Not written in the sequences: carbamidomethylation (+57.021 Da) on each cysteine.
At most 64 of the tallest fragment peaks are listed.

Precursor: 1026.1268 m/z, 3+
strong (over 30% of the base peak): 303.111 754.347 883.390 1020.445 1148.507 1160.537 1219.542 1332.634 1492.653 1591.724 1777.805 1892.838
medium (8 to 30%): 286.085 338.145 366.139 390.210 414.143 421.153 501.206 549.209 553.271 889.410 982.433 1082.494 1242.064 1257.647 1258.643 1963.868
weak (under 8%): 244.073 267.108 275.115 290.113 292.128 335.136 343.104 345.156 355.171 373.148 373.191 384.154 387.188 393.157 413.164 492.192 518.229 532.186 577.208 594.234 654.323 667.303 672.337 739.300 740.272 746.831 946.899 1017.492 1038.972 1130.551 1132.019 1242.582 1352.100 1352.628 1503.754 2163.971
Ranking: {"NGMAGYYGVSLADWVCLAQHESNYNTR": 0.99}
Modifications: only the fixed ones; Elemental formula: C133H194N38O43S2; Calculated monoisotopic mass: 3075.3603 Da; Mass error: -0.6 ppm; Share of listed intensity explained: 82%; Observed mass: 3075.359 Da; Residues whose order the peaks leave open: N1-M3, G5-Y6, N25-R27
Interpreted peaks:
m/z 390.210: y3
m/z 553.271: y4
m/z 667.303: y5
m/z 754.347: y6
m/z 883.390: y7
m/z 1020.445: y8
m/z 1148.507: y9
m/z 1219.542: y10
m/z 1332.634: y11
m/z 1492.653: y12
m/z 746.831: y12++
m/z 1591.724: y13
m/z 1777.805: y14
m/z 889.410: y14++
m/z 1892.838: y15
m/z 1963.868: y16
m/z 982.433: y16++
m/z 1038.972: y17++
m/z 2163.971: y18
m/z 1082.494: y18++
m/z 1132.019: y19++
m/z 1160.537: y20++
m/z 1242.064: y21++
m/z 1352.100: y23++
m/z 303.111: b3
m/z 594.234: b6
m/z 286.085: b3-NH3
m/z 413.164: b5-H2O
m/z 414.143: b5-NH3
m/z 577.208: b6-NH3
m/z 740.272: b7-NH3
m/z 275.115: a3
m/z 267.108: internal-HE
m/z 292.128: internal-AGY
m/z 345.156: internal-CLA
m/z 373.148: internal-ADW
m/z 373.191: internal-VCL
m/z 384.154: internal-GYY
m/z 387.188: internal-SLAD

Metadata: Digested with trypsin. Recorded on Q Exactive Plus.